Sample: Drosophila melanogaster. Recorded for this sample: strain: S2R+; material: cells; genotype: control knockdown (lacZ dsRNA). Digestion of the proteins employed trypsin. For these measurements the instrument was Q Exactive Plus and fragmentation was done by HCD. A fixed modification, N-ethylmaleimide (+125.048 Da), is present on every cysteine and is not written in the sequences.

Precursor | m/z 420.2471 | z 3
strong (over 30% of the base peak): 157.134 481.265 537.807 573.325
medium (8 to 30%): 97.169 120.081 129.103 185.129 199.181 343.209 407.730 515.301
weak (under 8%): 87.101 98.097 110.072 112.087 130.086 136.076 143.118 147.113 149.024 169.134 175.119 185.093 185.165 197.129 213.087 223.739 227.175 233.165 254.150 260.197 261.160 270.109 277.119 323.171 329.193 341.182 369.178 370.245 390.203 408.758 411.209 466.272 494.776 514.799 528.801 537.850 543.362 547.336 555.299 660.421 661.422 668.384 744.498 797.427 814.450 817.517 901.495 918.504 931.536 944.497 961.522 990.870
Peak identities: y1 +R (175.119); y3 +PG (329.193); y6^2+ +LSR (343.209); y7 +E (814.450); y7^2+ (407.730); y8 +F (961.522); y8^2+ (481.265); y9^2+ +I (537.807); y10^2+ +A (573.325); b2 +IA (185.129); y5-NH3 (555.299); y6-NH3 (668.384); y7-NH3 (797.427); y8-NH3 (944.497); y9-H2O^2+ (528.801); a2 (157.134); int IF-CO (233.165); int IF (261.160); int FE (277.119); int IFE (390.203); R-NH3 immonium (112.087); F immonium (120.081)
Call: IAIFELSRPGR (firm, 99%)
Modified residues: none
Intensity explained: 74%
Bond coverage: 7 of 10
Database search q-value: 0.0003
Protein: Coronin (pod1, D6W4T8)
Organism: Drosophila melanogaster